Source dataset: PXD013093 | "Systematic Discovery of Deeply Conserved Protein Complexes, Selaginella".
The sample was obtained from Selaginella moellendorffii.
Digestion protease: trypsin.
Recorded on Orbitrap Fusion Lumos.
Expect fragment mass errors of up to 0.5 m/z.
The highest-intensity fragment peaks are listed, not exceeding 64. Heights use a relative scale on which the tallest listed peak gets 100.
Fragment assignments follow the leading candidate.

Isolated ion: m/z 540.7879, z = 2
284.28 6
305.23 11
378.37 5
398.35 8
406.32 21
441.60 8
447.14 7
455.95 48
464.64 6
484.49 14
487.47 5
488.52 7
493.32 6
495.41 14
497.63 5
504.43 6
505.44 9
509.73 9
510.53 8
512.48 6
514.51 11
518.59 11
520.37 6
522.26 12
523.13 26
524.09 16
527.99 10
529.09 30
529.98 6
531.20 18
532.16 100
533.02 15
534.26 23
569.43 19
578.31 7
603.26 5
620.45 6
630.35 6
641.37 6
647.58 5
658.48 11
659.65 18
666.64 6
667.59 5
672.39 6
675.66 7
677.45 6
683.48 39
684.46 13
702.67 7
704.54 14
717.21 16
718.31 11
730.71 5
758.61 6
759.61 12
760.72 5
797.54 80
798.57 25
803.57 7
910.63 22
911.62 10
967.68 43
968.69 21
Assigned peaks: {"y3": 305.23, "y4": 406.32, "y5": 569.43, "y6": 683.48, "y7": 797.54, "y8": 910.63, "y8 2+": 455.95, "y9": 967.68, "b3": 284.28, "b4": 398.35, "b5": 512.48, "b5-NH3": 495.41, "b6-NH3": 658.48, "b7-H2O": 758.61, "prec-H2O 2+": 532.16, "y6 13C": 684.46, "y7 13C": 798.57, "y8 13C": 911.62, "y9 13C": 968.69}
Proposed peptides:
- LGLNNYTTGK - 99%
Calculated monoisotopic mass: 1079.5611 Da; Error: +0.1 ppm; Intensity explained: 53%; Backbone bonds with an ion: 7 of 9